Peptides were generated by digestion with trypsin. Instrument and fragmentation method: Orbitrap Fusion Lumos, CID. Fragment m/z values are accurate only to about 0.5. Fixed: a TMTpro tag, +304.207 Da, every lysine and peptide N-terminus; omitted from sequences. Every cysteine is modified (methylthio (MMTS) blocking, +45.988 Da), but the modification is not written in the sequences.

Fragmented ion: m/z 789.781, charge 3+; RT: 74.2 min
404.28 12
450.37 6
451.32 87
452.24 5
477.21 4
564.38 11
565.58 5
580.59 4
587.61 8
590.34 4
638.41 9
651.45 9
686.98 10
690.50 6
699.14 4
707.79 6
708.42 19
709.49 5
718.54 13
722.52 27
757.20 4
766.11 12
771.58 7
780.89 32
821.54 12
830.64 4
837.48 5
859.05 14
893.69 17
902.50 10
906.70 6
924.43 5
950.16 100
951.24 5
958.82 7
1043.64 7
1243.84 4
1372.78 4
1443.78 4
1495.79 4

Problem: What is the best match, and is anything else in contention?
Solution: {"VSVGAPDLSLEASEGSIK": "firm"}

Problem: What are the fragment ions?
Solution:
404.28,b_1
451.32,y_1
452.24,y_1+i
564.38,y_2
565.58,y_2+i
590.34,b_3
651.45,y_3
686.98,b_11(2+)
708.42,y_4
709.49,y_4+i
718.54,b_5
722.52,b_12(2+)
766.11,b_13(2+)
821.54,b_14-H2O(2+)
830.64,b_14(2+)
837.48,y_5
859.05,b_15(2+)
893.69,b_16-H2O(2+)
902.50,b_16(2+) or a_7
924.43,y_6
950.16,b_17-H2O(2+)
1043.64,b_8
1243.84,b_10
1372.78,b_11
1443.78,b_12

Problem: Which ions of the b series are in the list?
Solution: b1, b3, b5, b8, b10, b11, b12, b13, b14 and b15.

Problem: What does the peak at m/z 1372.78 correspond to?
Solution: What appears at m/z 1372.78 is b_11, namely the first 11 residues (VSVGAPDLSLE), charge 1+.

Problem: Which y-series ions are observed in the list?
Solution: y1, y2, y3, y4, y5 and y6.

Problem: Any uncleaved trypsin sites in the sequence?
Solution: It has none.